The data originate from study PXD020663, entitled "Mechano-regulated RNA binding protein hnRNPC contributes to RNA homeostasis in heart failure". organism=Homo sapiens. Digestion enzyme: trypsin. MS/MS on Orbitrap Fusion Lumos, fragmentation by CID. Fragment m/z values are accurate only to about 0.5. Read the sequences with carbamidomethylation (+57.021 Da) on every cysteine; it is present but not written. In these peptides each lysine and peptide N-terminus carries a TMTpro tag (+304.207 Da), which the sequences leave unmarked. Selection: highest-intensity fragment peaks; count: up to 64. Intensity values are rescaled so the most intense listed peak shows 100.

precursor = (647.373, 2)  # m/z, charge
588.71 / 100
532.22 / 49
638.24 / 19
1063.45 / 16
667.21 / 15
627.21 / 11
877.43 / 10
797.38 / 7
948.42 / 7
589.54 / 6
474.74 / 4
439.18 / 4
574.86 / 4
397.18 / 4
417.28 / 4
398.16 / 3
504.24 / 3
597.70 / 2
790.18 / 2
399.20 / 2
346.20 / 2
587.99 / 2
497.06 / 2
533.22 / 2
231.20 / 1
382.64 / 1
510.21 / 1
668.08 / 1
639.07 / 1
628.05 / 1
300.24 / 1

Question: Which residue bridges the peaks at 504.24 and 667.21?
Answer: The gap is 162.97, which matches tyrosine (Y), residue mass 163.06.

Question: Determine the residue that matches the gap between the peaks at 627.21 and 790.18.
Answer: The separation is 162.97, consistent with tyrosine (Y) at residue mass 163.06.

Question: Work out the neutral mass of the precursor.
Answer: Evaluating 2 × (m/z − 1.00728) gives 1292.731 Da.

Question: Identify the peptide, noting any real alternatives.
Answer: AQYPIADLV 0.99

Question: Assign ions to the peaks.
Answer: y3 346.20, y4 417.28, b2 504.24, y6 627.21, y6 13C 628.05, precursor-H2O^2 638.24, b3 667.21, b3 13C 668.08, y7 790.18, b5 877.43, b6 948.42, b7 1063.45

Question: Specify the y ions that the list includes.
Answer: y3, y4, y6 and y7.